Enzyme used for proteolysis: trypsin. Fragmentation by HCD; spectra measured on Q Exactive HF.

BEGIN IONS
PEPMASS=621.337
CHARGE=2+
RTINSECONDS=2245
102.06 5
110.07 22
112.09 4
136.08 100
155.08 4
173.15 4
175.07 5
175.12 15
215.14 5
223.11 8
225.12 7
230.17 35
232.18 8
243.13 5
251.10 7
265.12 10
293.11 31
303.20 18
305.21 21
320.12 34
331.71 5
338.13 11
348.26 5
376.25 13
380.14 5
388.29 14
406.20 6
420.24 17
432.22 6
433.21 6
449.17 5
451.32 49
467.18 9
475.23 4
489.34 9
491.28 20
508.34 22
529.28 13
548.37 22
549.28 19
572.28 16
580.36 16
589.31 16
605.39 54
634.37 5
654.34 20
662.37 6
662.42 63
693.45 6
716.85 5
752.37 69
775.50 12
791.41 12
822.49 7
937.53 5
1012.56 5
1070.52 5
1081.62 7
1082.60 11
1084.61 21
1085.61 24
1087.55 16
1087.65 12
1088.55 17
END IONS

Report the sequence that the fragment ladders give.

With m/z 621.337 and charge 2+, the precursor has a neutral mass of 1240.659 Da.

Beginning at water plus a proton (19.018), read the y ions from the C-terminus:
y1 451.32: +432.30 = K(+304.21)
y2 508.34: +57.02 = G
y3 605.39: +97.05 = P
y4 662.42: +57.03 = G
y5 775.50: +113.08 = L/I
Intact peptide (MH+) less the final y ion: 466.17 = an open gap

Take a proton (1.007) as the start and read the b series from the N-terminus:
b2 175.07: +174.06 = possibly S + S
b3 338.13: +163.06 = Y
b4 467.18: +129.05 = E

So far the sequence reads <174.06>YELGPGK[TMTpro], with masses in place of the unread parts. Any L could be I.

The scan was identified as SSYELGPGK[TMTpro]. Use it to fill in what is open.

174.06 Da is SS, whose residues add up to 174.064.
The peptide's calculated mass is 1240.662 Da.

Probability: 0.99
Assignments:
y1 +K[TMTpro]	451.32
y2 +G	508.34
y3 +P	605.39
y4 +G	662.42
y4^2	331.71
y5 +L	775.50
b2 +SS	175.07
b3 +Y	338.13
b4 +E	467.18
b3-H2O	320.12
b4-H2O	449.17
internal-SYE	380.14
internal-YEL	406.20
immonium E	102.06
immonium Y	136.08
intact tag	305.21